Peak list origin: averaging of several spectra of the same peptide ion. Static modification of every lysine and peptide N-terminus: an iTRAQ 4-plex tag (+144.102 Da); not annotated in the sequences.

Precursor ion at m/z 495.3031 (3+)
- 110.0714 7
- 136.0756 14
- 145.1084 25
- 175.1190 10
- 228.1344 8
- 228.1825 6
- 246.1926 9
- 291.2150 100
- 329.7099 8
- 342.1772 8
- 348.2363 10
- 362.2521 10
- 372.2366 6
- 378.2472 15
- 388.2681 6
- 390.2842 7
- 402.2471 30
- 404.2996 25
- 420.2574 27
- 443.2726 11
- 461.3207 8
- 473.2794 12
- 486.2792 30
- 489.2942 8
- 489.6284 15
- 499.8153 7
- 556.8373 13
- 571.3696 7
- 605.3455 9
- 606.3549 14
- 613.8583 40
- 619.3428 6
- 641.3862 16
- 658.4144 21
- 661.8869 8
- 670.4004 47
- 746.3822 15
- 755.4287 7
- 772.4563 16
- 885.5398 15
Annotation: 291.2150: y1; 658.4144: y4; 329.7099: y4^2+; 772.4563: y5; 885.5398: y6; 443.2726: y6^2+; 499.8153: y7^2+; 556.8373: y8^2+; 613.8583: y9^2+; 372.2366: b2; 486.2792: b3; 641.3862: y4-NH3; 755.4287: y5-NH3; 605.3455: y9-NH3^2+; 489.6284: parent-NH3^3+; 228.1344: int NI; 342.1772: int NNI; 145.1084: intact tag
Possible peptides:
1. LNNILNPNRK, 99%
Formula: C59[13C]6H114N20[15N]2O17
Calculated mass: 1482.8874 Da

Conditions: Species sampled: Plasmodium falciparum. Fragmentation method: HCD.